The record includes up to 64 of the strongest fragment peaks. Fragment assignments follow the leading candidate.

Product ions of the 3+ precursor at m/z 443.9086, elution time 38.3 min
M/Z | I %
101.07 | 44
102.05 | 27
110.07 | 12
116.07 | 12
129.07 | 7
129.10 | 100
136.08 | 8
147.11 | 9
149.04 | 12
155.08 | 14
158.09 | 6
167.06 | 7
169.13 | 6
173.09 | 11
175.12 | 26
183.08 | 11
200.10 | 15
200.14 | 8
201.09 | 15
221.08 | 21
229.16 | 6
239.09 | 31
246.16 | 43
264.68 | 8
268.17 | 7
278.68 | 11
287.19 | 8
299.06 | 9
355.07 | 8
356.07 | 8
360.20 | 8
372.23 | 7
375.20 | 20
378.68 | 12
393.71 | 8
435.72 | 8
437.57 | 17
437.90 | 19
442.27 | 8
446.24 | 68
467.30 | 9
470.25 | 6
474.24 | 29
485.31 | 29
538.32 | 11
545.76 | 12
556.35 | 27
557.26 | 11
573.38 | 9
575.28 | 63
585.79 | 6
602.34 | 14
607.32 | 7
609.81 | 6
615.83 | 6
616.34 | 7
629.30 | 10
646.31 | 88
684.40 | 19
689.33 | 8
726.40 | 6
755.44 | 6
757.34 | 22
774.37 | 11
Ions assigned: 175.12 y1+; 246.16 y2+; 375.20 y3+; 446.24 y4+; 575.28 y5+; 646.31 y6+; 774.37 y7+; 200.14 b2+; 372.23 b4+; 485.31 b5+; 556.35 b6+; 278.68 b6++; 684.40 b7+; 755.44 b8+; 158.09 y1-NH3+; 757.34 y7-NH3+; 378.68 y7-H2O++; 467.30 b5-H2O+; 437.90 prec-H2O+++; 155.08 internal AT-H2O; 173.09 internal AT; 183.08 internal AE-H2O; 200.10 internal AQ; 201.09 internal AE; 101.07 imm. Q; 102.05 imm. E
Possible sequences:
* AKATLAQAEAEAR, 0.98
Elemental formula: C55H96N18O20
Calculated monoisotopic mass: 1328.7048 Da
Share of listed intensity explained: 57%
Cleavages seen: 10 of 12
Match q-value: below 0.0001
Precursor neutral mass: 1328.704 Da
Order not shown by the fragments: A1-K2, A3-T4

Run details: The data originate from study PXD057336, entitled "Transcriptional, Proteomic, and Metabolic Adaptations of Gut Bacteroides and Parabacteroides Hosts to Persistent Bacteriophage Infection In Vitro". Proteolysis: trypsin. Mass spectrometer Orbitrap Exploris 480, fragmentation HCD.